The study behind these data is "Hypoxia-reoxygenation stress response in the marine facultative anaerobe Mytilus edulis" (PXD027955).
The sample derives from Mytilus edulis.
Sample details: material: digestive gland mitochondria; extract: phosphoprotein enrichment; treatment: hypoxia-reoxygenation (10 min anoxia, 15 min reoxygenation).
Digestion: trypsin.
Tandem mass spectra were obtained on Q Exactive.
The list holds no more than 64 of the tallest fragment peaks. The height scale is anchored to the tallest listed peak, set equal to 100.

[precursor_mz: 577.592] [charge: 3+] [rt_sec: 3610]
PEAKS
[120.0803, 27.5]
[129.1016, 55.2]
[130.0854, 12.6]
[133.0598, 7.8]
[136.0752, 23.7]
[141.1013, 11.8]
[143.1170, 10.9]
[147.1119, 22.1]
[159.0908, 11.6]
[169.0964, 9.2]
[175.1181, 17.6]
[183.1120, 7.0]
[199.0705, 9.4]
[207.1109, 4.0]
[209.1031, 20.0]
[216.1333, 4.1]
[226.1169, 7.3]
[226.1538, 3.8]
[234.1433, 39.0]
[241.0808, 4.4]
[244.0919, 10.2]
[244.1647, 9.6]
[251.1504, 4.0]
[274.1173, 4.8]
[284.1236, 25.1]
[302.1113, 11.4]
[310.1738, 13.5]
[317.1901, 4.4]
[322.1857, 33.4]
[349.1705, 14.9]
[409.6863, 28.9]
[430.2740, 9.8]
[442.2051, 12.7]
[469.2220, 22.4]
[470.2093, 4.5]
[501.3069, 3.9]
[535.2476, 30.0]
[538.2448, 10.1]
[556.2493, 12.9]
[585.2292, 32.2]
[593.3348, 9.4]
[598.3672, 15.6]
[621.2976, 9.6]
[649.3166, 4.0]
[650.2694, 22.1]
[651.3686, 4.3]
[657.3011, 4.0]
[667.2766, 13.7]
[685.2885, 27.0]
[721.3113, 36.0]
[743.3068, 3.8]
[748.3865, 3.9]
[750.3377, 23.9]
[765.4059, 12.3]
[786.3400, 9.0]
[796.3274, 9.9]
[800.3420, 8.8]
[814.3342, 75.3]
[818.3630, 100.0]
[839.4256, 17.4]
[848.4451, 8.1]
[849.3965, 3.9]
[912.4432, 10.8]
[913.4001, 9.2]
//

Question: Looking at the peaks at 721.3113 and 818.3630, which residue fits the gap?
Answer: Observed difference: 97.0517. Matching residue: proline (P). Residue mass: 97.0528.

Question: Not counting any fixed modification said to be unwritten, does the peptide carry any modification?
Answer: Yes, it carries oxidation on M4.

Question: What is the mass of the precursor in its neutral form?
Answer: The m/z less the proton mass (1.00728), all multiplied by 3, is 1729.754 Da.

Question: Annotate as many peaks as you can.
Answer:
y1 147.1119
y2 234.1433
y3 349.1705
y4 535.2476
y5 650.2694
y6 721.3113
y7 818.3630
y7^2+ 409.6863
b2 209.1031
b3 322.1857
b4 469.2220
b5 556.2493
b6 685.2885
b7 814.3342
b8 913.4001
y1-H2O 129.1016
y1-NH3 130.0854
y2-H2O 216.1333
y7-H2O 800.3420
b5-H2O 538.2448
b6-CH4SO 621.2976
b6-H2O 667.2766
b7-CH4SO 750.3377
b7-H2O 796.3274
a6 657.3011
a7 786.3400
int(PA-CO) 141.1013
int(PA) 169.0964
int(HL) 251.1504
int(DW-CO) 274.1173
int(PAD) 284.1236
int(DW) 302.1113
int(PADWD) 585.2292
imm. W 159.0908

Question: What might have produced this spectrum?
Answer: AHLM(ox)SEEVPADWDSK, 99%

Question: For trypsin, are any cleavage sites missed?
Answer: None present.

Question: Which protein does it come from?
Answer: Protein disulfide-isomerase (MEDL_49254, A0A8S3TYR7), residues 349 to 363.